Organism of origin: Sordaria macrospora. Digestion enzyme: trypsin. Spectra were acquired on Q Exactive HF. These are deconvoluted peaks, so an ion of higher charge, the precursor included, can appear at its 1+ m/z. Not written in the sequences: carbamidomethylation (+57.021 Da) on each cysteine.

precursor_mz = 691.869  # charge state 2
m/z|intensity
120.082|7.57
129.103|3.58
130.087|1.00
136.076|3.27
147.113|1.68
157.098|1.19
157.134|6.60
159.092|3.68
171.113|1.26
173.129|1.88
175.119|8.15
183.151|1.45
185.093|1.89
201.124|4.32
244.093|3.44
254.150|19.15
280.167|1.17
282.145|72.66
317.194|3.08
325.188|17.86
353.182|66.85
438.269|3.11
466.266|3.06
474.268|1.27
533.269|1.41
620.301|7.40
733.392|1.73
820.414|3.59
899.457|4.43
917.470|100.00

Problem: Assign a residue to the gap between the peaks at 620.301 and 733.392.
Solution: The gap amounts to 113.091; the matching residue is leucine or isoleucine (L/I) at residue mass 113.084.

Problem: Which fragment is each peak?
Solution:
  157.10 int(PS-CO)
  171.11 int(AV)
  173.13 int(SI-CO)
  175.12 y1+
  185.09 int(PS)
  201.12 int(SI)
  254.15 a3+
  282.15 b3+
  317.19 y3+
  325.19 a4+
  353.18 b4+
  438.27 a5+
  466.27 b5+
  533.27 y5+
  620.30 y6+
  733.39 y7+
  820.41 y8+
  899.46 y9-H2O+
  917.47 y9+

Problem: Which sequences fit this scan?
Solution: (-17.03)-QAVAIPSISSEAAR
Reliability: almost certain

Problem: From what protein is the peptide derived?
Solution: Peptidase M20 dimerisation domain-containing protein (SMACR_06937, A0A8S8ZS56), residues 82 to 95.